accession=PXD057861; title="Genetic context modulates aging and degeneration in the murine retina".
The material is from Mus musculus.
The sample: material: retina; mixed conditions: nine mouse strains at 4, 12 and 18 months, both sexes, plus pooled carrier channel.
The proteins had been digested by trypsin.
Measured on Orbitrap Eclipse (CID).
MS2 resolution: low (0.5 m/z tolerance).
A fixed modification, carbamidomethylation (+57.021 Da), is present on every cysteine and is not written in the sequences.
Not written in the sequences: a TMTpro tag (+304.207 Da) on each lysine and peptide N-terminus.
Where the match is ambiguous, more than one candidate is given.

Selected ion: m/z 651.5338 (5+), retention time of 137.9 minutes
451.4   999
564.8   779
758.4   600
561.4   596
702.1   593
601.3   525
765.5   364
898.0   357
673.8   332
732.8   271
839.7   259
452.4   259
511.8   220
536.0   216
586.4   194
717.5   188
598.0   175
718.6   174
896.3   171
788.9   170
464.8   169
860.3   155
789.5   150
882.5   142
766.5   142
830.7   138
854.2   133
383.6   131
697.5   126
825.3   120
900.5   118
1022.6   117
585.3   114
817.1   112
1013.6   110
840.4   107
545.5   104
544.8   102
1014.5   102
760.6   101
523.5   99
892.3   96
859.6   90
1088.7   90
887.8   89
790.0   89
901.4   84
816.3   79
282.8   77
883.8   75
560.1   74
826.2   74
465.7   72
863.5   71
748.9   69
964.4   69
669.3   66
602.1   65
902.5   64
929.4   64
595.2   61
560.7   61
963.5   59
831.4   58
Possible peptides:
  AFELYDQDGNGYIDENELDALLK, 0.90
Precursor mass error: +0.1 ppm | Explained intensity: 28% | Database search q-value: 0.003 | From protein: Calbindin (Calb1, P12658) | Location: 194-216 | Taxon: Mus musculus
Fragment assignments: 451.4 (y1); 564.8 (y2); 765.5 (b4); 839.7 (b12^2); 452.4 (y1 13C); 896.3 (b13^2); 766.5 (b4 13C); 523.5 (b2); 1088.7 (y7-NH3); 282.8 (y2^2); 863.5 (y5)